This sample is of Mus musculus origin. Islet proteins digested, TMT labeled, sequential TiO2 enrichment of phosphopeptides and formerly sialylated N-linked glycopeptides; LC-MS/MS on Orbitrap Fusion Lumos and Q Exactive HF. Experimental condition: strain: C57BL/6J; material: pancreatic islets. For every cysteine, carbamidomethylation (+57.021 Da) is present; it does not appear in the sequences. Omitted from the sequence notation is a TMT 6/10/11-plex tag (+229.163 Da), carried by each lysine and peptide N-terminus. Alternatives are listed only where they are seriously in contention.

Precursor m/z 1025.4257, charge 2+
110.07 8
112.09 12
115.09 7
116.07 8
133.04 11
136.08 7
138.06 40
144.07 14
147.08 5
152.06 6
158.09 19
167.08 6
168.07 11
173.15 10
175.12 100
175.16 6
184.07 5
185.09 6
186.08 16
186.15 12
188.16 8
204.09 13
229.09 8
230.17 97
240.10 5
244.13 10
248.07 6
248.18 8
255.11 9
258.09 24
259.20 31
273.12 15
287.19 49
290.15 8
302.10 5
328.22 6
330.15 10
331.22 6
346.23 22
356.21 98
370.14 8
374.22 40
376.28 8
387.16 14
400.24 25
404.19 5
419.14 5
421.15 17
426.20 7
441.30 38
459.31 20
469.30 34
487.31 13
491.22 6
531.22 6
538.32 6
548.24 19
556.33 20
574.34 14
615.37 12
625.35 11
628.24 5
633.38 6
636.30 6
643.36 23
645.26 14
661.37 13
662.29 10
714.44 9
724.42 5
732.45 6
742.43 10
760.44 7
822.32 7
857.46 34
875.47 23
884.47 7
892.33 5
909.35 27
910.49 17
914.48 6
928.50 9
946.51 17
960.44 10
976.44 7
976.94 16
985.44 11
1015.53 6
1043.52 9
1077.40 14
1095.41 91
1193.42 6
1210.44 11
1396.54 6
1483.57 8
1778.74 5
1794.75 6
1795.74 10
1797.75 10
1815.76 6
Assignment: GSISS[+79.9663]VDGESCNGSNDR
Confidence: 0.45
Also possible: GSIS[+79.9663]SVDGESCNGSNDR (prob. 0.40); GS[+79.9663]ISSVDGESCNGSNDR (prob. 0.10)
Same sequence; the site is what is uncertain.
Protein match: TBC1 domain family member 23 (Tbc1d23, Q8K0F1)
Protein's organism: Mus musculus
Measured neutral mass: 2048.837 Da
Peaks accounted for (first sequence): y1+ = 175.12, y2+ = 290.15, y3+ = 404.19, y4+ = 491.22, y5+ = 548.24, y6+ = 662.29, y7+ = 822.32, y8+ = 909.35, y10+ = 1095.41, y11+ = 1210.44, b1+ = 287.19, b2+ = 374.22, b3+ = 487.31, b4+ = 574.34, y1-NH3+ = 158.09, y2-NH3+ = 273.12, y3-NH3+ = 387.16, y5-NH3+ = 531.22, y6-NH3+ = 645.26, y8-NH3+ = 892.33, y10-H2O+ = 1077.40, y11-NH3+ = 1193.42, b2-H2O+ = 356.21, b3-H2O+ = 469.30, b4-H2O+ = 556.33, b5-H3PO4+ = 643.36, b6-H3PO4+ = 742.43, b7-H3PO4+ = 857.46, b8-H3PO4+ = 914.48, b9-H3PO4+ = 1043.52, a1+ = 259.20, a2+ = 346.23, a3+ = 459.31, precursor-H3PO4++ = 976.44, int SC = 248.07, int DGE = 302.10, int SCNG = 419.14, imm(R-NH3) = 112.09, imm(C(cam)) = 133.04, intact tag = 230.17, precursor-H3PO4++ isotope = 976.94